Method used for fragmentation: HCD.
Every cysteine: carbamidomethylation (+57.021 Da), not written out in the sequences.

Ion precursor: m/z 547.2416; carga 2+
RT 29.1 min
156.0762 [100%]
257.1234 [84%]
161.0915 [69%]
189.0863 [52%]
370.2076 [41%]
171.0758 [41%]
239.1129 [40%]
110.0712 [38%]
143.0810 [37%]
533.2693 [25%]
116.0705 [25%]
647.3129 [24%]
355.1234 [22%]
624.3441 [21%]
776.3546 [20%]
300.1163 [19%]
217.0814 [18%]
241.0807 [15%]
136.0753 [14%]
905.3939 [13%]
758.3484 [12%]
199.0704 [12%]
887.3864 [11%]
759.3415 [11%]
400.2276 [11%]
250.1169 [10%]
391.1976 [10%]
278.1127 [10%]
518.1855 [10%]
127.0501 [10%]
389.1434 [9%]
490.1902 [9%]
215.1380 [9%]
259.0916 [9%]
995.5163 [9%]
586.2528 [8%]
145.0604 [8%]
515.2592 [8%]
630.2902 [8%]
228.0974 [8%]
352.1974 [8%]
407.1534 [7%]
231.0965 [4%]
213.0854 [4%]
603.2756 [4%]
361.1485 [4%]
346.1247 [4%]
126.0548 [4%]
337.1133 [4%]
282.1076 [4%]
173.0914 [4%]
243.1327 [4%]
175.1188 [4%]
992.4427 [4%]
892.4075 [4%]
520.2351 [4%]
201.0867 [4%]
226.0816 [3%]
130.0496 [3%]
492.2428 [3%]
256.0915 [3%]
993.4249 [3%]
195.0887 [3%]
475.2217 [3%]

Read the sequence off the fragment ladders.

The precursor ion at m/z 547.2416 carries charge 2+, so its neutral mass is 1092.469 Da.

In the y series, reading runs from the C-terminus and begins at water plus a proton (19.018):
y1 156.0762: +137.0584 = H
y2 257.1234: +101.0472 = T
y3 370.2076: +113.0842 = L/I
y4 533.2693: +163.0617 = Y
y5 647.3129: +114.0436 = N
y6 776.3546: +129.0417 = E
y7 905.3939: +129.0393 = E
What is left from the last y ion to MH+: 188.08 = a gap, perhaps S + T

From these steps alone: (188.08 Da)EENYLTH. Any L could be I.

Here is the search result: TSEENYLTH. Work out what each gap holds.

188.08: TS, 188.080 by calculation
Total: 1092.472 Da calculated, 1092.469 Da from the precursor.

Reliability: 99%
Annotation:
y1 156.0762
y2 257.1234
a2 161.0915
b2 189.0863
y3 370.2076
b2-18 171.0758
y2-18 239.1129
imm(H) 110.0712
y4 533.2693
y5 647.3129
y6 776.3546
b3-18 300.1163
internal-SE 217.0814
internal-EE-18 241.0807
imm(Y) 136.0753
y7 905.3939
y6-18 758.3484
internal-SE-18 199.0704
y7-18 887.3864
internal-NY-28 250.1169
internal-NYL 391.1976
internal-NY 278.1127
internal-ENY-18 389.1434
internal-LT 215.1380
internal-EE 259.0916
y4-18 515.2592
y5-17 630.2902
y3-18 352.1974
internal-ENY 407.1534
internal-EE-28 231.0965
internal-SEE 346.1247
internal-ENYL 520.2351
internal-NYLT 492.2428